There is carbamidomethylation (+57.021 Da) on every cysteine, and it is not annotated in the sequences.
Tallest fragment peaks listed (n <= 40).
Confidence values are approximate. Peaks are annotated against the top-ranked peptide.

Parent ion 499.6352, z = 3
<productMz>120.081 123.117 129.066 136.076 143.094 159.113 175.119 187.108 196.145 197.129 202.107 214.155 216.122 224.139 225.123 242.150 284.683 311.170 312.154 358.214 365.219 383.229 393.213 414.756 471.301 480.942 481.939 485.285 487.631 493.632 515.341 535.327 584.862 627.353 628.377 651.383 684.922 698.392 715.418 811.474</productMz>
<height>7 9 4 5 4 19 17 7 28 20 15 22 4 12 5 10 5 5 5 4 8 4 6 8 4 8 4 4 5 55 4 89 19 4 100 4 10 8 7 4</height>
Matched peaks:
175.119	y(1) +R
515.341	y(4) +AIR
715.418	y(6) +AE
358.214	y(6)^2
414.756	y(7)^2 +I
471.301	y(8)^2 +L
535.327	y(10)^2 +AG
584.862	y(11)^2 +V
628.377	y(12)^2 +S
684.922	y(13)^2 +L
242.150	b(2) +QL
627.353	y(5)-NH3
698.392	y(6)-NH3
811.474	y(7)-NH3
224.139	b(2)-H2O
225.123	b(2)-NH3
311.170	b(3)-H2O
312.154	b(3)-NH3
651.383	b(7)-H2O
214.155	a(2)
493.632	precursor-H2O^3
129.066	int(AG)
159.113	int(SV-CO)
187.108	int(SV)
Possible peptides: {"QLSVAGLIAEAIRR": "99%"}
Formula: C65H117N21O19
Mass error: +0.2 ppm
Intensity explained: 76%
Bonds covered: 9 of 13
Neutral mass: 1495.884 Da
Order not fixed by the main ion series: A5-G6, A9-E10, A11-R13

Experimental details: Proteins were cut into peptides with trypsin. These are HCD spectra acquired on Q Exactive HF-X.